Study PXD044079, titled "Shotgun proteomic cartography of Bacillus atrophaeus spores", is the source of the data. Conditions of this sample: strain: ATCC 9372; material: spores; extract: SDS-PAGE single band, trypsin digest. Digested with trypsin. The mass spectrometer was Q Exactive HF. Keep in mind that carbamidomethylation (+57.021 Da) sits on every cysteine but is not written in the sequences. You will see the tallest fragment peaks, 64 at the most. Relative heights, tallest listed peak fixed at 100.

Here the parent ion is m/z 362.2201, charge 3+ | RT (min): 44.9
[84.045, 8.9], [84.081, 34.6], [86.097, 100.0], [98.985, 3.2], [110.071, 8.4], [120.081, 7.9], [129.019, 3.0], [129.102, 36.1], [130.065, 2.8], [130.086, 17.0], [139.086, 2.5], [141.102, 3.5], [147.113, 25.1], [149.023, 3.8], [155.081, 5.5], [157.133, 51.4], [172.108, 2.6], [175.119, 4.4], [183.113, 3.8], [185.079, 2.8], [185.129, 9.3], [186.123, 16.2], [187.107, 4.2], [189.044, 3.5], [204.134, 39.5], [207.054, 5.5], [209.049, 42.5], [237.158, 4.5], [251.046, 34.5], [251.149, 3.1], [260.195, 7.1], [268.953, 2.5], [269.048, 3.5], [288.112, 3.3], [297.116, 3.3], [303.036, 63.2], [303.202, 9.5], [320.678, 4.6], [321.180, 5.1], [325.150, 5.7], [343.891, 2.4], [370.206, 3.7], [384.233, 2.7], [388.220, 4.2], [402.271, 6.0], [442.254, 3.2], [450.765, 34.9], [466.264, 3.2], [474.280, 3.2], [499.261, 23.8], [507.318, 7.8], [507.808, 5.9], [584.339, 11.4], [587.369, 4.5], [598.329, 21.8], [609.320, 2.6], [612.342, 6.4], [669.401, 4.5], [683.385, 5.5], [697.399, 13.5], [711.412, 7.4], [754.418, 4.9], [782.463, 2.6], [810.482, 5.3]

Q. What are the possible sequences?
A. ALNRLDVVGK (prob. 0.99)

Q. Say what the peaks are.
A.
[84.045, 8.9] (unknown), [84.081, 34.6] (K-17 immonium), [86.097, 100.0] (L/I immonium), [98.985, 3.2] (unknown), [110.071, 8.4] (unknown), [120.081, 7.9] (unknown), [129.019, 3.0] (unknown), [129.102, 36.1] (y1-18), [130.065, 2.8] (unknown), [130.086, 17.0] (y1-17), [139.086, 2.5] (unknown), [141.102, 3.5] (unknown), [147.113, 25.1] (y1), [149.023, 3.8] (unknown), [155.081, 5.5] (unknown), [157.133, 51.4] (a2), [172.108, 2.6] (unknown), [175.119, 4.4] (unknown), [183.113, 3.8] (unknown), [185.079, 2.8] (unknown), [185.129, 9.3] (b2), [186.123, 16.2] (y2-18), [187.107, 4.2] (y2-17), [189.044, 3.5] (unknown), [204.134, 39.5] (y2), [207.054, 5.5] (unknown), [209.049, 42.5] (unknown), [237.158, 4.5] (unknown), [251.046, 34.5] (unknown), [251.149, 3.1] (unknown), [260.195, 7.1] (unknown), [268.953, 2.5] (unknown), [269.048, 3.5] (unknown), [288.112, 3.3] (unknown), [297.116, 3.3] (unknown), [303.036, 63.2] (unknown), [303.202, 9.5] (y3), [320.678, 4.6] (unknown), [321.180, 5.1] (unknown), [325.150, 5.7] (unknown), [343.891, 2.4] (unknown), [370.206, 3.7] (unknown), [384.233, 2.7] (int(LNR)), [388.220, 4.2] (unknown), [402.271, 6.0] (y4), [442.254, 3.2] (y8-17(2+)), [450.765, 34.9] (y8(2+)), [466.264, 3.2] (unknown), [474.280, 3.2] (unknown), [499.261, 23.8] (int(NRLD)), [507.318, 7.8] (unknown), [507.808, 5.9] (unknown), [584.339, 11.4] (unknown), [587.369, 4.5] (unknown), [598.329, 21.8] (unknown), [609.320, 2.6] (unknown), [612.342, 6.4] (unknown), [669.401, 4.5] (unknown), [683.385, 5.5] (b6), [697.399, 13.5] (unknown), [711.412, 7.4] (unknown), [754.418, 4.9] (unknown), [782.463, 2.6] (unknown), [810.482, 5.3] (unknown)

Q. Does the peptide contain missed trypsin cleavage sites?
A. The count is 1, after R4.

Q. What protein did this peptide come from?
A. ATP synthase epsilon chain (atpC, A0ABM5M298), residues 123 to 132.

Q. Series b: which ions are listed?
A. b2 and b6.

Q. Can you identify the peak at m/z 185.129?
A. The peak at m/z 185.129 is b2: the first 2 residues (AL), charge 1+.